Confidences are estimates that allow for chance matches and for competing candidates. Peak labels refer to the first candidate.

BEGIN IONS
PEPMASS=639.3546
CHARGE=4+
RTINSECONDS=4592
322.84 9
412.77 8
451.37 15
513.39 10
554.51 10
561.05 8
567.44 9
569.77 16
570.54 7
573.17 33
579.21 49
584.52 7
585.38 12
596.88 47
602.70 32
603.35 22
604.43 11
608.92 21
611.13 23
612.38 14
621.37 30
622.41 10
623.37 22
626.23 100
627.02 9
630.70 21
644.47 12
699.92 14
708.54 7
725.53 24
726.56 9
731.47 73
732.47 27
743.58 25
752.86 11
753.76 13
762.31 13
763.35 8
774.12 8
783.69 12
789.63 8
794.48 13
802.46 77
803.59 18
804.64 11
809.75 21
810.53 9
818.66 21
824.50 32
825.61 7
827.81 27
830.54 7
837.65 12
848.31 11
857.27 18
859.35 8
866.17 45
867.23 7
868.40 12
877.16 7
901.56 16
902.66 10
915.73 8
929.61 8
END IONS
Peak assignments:
y6	644.47
y6(2+)	322.84
y7 +S	731.47
y8 +A	802.46
y9 +V	901.56
y14(2+)	699.92
y15(2+) +S	743.58
y17(2+) +ST	837.65
y18(2+) +G	866.17
y19(2+) +V	915.73
b5	513.39
b6 +V	612.38
b7 +L	725.53
b8 +V	824.50
b17(2+)	827.81
b18(2+) +V	877.16
b7-17	708.54
b7+i	726.56
y7+i	732.47
y8+i	803.59
b8+i	825.61
y9+i	902.66
Top hit: AVNDIVLVGSTSIVDGLVASPLASEK (prob. 90%)
Modifications: none
Molecular formula: C112H192N28O39
Calculated monoisotopic mass: 2553.3901 Da
Error: -0.3 ppm
Intensity explained: 39%
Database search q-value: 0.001
Precursor neutral mass: 2553.389 Da
Order taken from the database: A1-I5, S10-T11, I13-L17, P21-K26

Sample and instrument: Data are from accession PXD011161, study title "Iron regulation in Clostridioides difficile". The sample analysed here came from Clostridioides difficile 050-P50-2011. Recorded for this sample: material: cells (cytoplasmic proteome); genotype: wild type; treatment: low iron; dose: 0.2 µM iron; time: exponential growth phase; medium: Clostridium difficile minimal medium (CDMM). The protease used was trypsin. Data were collected with CID fragmentation on LTQ Orbitrap Elite. MS2 resolution: low (0.5 m/z tolerance).